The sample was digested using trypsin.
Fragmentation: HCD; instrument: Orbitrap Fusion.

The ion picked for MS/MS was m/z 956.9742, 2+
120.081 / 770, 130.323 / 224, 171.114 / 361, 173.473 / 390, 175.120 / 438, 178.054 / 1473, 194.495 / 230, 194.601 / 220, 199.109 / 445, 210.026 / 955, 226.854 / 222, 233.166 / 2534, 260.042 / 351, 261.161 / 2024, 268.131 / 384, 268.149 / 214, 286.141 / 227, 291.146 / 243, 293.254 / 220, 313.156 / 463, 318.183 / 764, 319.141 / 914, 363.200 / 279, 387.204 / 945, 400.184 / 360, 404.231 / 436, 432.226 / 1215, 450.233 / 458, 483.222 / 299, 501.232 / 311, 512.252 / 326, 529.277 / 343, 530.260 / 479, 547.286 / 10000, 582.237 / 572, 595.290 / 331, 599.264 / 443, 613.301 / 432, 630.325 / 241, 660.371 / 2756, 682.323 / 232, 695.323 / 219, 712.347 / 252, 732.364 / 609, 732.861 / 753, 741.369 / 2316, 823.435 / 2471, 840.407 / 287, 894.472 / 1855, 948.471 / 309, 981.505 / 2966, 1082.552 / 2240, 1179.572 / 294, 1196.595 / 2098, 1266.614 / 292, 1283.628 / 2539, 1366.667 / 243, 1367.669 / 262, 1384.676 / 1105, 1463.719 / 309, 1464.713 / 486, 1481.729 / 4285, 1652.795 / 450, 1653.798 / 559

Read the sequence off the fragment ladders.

Precursor record: m/z 956.9742 | charge 2+ | neutral mass 1911.934 Da.

y ions: C-terminus first, starting mass water plus a proton (19.018):
y1 175.120: +156.102 = R
y3 363.200: +188.080 = a gap that may be G + M, or S + T (this step gives no order)
y4 450.233: +87.033 = S
y5 547.286: +97.053 = P
y6 660.371: +113.085 = L/I
y7 823.435: +163.064 = Y
y8 894.472: +71.037 = A
y9 981.505: +87.033 = S
y10 1082.552: +101.047 = T
y11 1196.595: +114.043 = N
y12 1283.628: +87.033 = S
y13 1384.676: +101.048 = T
y14 1481.729: +97.053 = P
y16 1652.795: +171.066 = a gap that may be G + N (this step gives no order)
How far from the last y ion to MH+? 260.15 = a gap that may be F + L/I (this step gives no order)

b-ion ladder, read starting at the N-terminus, from a single proton (1.007):
b2 261.161: +260.154 = a gap that may be F + L/I (this step gives no order)
b3 318.183: +57.022 = G
b4 432.226: +114.043 = N
b5 529.277: +97.051 = P
b6 630.325: +101.048 = T
b(n) 1366.667: +736.342 = a gap, left open
b(n) 1463.719: +97.052 = P

Result: [260.154 Da]GNPTSNTSAYLPS[188.080 Da]R, incomplete where a mass is shown. L = Leu or Ile.

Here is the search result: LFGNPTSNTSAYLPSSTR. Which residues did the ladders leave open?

The gap of 260.154 is LF, calculated 260.152.
The gap of 188.080 is ST, calculated 188.080.
Its calculated mass is 1911.933 Da, and the precursor gives 1911.934.

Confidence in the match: 99%
Assigned peaks: 120.08: imm F | 171.11: int. PT-CO | 175.12: y1 | 199.11: int. PT | 233.17: a2 | 261.16: b2 | 268.13: int. PTS-H2O | 286.14: int. PTS | 318.18: b3 | 319.14: int. FGN | 363.20: y3 | 400.18: int. NPTS | 404.23: a4 | 432.23: b4 | 450.23: y4 | 501.23: int. PTSNT | 512.25: b5-NH3 | 529.28: b5 | 530.26: y5-NH3 | 547.29: y5 | 613.30: b6-NH3 | 630.33: b6 | 660.37: y6 | 732.36: y14-H2O^2 | 732.86: y14-NH3^2 | 741.37: y14^2 | 823.44: y7 | 894.47: y8 | 948.47: p-NH3^2 | 981.51: y9 | 1082.55: y10 | 1179.57: y11-NH3 | 1196.60: y11 | 1283.63: y12 | 1366.67: b13 | 1367.67: b13 isotope | 1384.68: y13 | 1463.72: b14 | 1464.71: y14-NH3 | 1481.73: y14 | 1652.80: y16 | 1653.80: y16 isotope